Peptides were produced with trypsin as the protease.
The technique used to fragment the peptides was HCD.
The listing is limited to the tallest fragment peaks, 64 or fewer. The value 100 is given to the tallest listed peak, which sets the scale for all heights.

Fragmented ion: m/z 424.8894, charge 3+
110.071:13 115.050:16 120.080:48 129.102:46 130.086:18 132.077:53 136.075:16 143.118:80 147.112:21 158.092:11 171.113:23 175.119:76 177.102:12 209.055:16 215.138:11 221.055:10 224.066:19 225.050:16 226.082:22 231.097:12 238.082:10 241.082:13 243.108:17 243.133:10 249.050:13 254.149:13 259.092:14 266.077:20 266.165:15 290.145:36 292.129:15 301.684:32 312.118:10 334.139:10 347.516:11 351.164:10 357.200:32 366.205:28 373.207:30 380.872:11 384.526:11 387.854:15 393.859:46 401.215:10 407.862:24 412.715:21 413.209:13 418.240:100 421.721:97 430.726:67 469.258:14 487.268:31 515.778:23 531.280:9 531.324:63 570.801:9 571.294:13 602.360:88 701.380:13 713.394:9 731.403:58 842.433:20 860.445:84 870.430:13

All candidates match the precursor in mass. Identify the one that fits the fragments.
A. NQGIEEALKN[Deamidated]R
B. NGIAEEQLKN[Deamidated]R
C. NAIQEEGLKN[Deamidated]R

The answer is A, NQGIEEALKN[Deamidated]R.

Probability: 0.99
Annotation: 175.119 y1 +R, 290.145 y2 +N[Deamidated], 418.240 y3 +K, 531.324 y4 +L, 266.165 y4^2, 602.360 y5 +A, 301.684 y5^2, 731.403 y6 +E, 366.205 y6^2, 860.445 y7 +E, 430.726 y7^2, 487.268 y8^2 +I, 515.778 y9^2 +G, 243.108 b2 +NQ, 413.209 b4 +GI, 158.092 y1-NH3, 401.215 y3-NH3, 713.394 y6-H2O, 357.200 y6-H2O^2, 842.433 y7-H2O, 421.721 y7-H2O^2, 570.801 y10-H2O^2, 571.294 y10-NH3^2, 226.082 b2-NH3, 143.118 internal GI-CO, 171.113 internal GI, 215.138 internal IE-CO, 231.097 internal EE-CO, 241.082 internal EE-H2O, 243.133 internal IE, 259.092 internal EE